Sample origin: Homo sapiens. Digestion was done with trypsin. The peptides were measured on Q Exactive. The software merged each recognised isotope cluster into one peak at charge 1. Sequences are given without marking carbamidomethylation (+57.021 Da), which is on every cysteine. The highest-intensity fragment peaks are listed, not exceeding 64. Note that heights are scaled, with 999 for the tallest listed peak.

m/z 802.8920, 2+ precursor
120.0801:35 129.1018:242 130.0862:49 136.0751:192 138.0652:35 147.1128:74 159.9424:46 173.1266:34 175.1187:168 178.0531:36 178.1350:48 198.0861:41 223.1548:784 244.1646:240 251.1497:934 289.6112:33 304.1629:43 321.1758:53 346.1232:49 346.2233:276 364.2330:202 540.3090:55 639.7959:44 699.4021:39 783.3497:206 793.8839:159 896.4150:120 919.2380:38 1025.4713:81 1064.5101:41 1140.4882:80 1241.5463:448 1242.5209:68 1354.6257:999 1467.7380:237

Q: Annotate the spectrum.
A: {"175.1187": "y1 +R", "304.1629": "y2 +E", "783.3497": "y6", "896.4150": "y7 +L", "1025.4713": "y8 +E", "1140.4882": "y9 +D", "1241.5463": "y10 +T", "1354.6257": "y11 +I", "251.1497": "b2 +HL", "364.2330": "b3 +I", "346.2233": "b3-H2O", "223.1548": "a2", "793.8839": "p-H2O(2+)", "346.1232": "TDE internal", "136.0751": "Imm-Y"}

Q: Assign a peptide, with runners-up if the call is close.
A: HLITDELGYVCER
Confidence in the match: very strong, 99%